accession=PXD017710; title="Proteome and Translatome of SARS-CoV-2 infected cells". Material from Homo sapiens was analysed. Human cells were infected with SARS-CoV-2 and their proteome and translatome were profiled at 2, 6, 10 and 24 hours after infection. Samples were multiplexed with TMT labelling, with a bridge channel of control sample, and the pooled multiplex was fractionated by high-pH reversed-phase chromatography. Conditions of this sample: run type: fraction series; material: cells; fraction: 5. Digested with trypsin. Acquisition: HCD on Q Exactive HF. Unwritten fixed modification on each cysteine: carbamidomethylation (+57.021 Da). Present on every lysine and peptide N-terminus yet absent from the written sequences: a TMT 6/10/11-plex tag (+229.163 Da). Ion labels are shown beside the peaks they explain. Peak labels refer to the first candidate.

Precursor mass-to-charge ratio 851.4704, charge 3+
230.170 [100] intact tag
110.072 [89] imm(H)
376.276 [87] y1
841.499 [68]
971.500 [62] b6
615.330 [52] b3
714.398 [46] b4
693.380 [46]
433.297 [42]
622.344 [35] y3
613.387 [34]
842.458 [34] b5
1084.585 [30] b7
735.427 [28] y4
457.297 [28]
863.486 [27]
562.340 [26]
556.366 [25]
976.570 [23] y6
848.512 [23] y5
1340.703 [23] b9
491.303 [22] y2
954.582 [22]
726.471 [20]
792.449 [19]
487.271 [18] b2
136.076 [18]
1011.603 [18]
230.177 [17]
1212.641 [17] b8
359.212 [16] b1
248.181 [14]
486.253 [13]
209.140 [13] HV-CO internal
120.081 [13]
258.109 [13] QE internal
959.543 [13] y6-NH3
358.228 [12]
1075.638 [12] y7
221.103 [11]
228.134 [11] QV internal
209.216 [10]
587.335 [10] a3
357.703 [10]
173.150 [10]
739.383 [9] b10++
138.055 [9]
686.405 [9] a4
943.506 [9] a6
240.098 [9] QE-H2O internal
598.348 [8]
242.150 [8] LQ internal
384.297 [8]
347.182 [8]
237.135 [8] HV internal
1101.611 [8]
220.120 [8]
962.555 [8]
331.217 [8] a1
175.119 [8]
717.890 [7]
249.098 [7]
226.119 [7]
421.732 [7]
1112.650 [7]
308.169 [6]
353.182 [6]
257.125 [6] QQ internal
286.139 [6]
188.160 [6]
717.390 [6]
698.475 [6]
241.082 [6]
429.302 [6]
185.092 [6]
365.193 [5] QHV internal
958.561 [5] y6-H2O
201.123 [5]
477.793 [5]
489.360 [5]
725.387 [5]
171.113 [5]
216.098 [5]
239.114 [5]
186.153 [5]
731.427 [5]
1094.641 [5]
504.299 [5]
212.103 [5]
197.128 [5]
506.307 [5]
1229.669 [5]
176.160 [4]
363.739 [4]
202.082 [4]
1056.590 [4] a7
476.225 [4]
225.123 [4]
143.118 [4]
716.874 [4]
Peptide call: EQQVQELQQHVQLLMDK (0.99)
Modifications: only the fixed ones; Intensity explained: 53%; Backbone bonds with an ion: 16 of 16; Protein: TBC1 domain family member 2A (TBC1D2, Q9BYX2); Residues: 394-410; Taxon: Homo sapiens; Order not shown by the fragments: none